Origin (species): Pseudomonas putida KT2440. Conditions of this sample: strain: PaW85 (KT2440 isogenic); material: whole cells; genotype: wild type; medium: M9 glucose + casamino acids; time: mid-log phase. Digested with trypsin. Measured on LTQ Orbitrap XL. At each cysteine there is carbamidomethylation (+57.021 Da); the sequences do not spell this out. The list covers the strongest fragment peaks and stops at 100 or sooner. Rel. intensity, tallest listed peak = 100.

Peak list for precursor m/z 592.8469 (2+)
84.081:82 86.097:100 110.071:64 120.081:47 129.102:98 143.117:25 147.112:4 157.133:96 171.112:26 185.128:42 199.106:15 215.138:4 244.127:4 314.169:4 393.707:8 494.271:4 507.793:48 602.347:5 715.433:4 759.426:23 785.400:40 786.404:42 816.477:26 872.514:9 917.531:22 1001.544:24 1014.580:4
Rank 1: GLPTTLVDQLK
Reliability: near certain, 99%
Monoisotopic mass: 1183.6812 Da | Precursor error: -1.7 ppm | Intensity explained: 51% | Cleavages seen: 6 of 10 | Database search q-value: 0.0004 | Taxon: Pseudomonas putida
Labelled peaks:
84.081	immonium K-NH3
86.097	immonium L/I
129.102	y1-H2O
143.117	a2
147.112	y1
171.112	b2
507.793	y9^2
602.347	y5
715.433	y6
816.477	y7
917.531	y8
1014.580	y9